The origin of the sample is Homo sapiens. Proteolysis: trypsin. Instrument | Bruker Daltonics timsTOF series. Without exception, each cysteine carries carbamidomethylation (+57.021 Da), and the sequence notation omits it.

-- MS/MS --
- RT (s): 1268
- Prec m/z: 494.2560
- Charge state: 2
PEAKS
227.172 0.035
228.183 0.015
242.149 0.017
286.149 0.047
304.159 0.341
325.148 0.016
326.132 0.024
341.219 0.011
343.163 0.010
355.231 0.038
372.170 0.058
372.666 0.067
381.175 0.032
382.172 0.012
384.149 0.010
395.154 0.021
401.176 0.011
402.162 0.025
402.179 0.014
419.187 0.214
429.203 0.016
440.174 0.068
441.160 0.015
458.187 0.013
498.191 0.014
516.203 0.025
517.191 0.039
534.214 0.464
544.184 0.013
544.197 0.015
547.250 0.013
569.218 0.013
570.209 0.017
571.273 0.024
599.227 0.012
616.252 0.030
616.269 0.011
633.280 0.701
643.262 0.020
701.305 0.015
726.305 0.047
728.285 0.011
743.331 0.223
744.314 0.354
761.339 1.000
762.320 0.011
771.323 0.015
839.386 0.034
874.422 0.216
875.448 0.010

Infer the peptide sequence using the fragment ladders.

Precursor neutral mass is 986.497 Da (m/z 494.2560, charge state 2+).

y ions in order from the C-terminus, measured from water plus a proton (19.018):
y2 304.159: +285.141 = a gap that fits E + R, or V + W (order open)
y3 419.187: +115.028 = D
y4 534.214: +115.027 = D
y5 633.280: +99.066 = V
y6 761.339: +128.059 = Q
y7 874.422: +113.083 = L/I
Gap from the last y ion to MH+: 113.08 = L/I

b-ion ladder, read starting at the N-terminus, from a single proton (1.007):
b2 227.172: +226.165 = perhaps L/I + L/I
b3 355.231: +128.059 = Q

Combined: LLQVDD<gap 285.141>. These steps give only the mass of each gap. L = Leu or Ile.

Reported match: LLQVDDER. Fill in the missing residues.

The gap of 285.141 is ER, calculated 285.144.
The whole peptide comes to 986.503 Da, against 986.497 measured.

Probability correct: 0.99
Peak labels: 304.16: y2, 419.19: y3, 534.21: y4, 633.28: y5, 761.34: y6, 381.18: y6++, 874.42: y7, 227.17: b2, 355.23: b3, 286.15: y2-H2O, 401.18: y3-H2O, 402.16: y3-NH3, 516.20: y4-H2O, 517.19: y4-NH3, 616.25: y5-NH3, 743.33: y6-H2O, 744.31: y6-NH3, 372.17: y6-H2O++, 372.67: y6-NH3++, 429.20: y7-NH3++, 242.15: int(LQ), 341.22: int(LQV), 458.19: int(QVDD)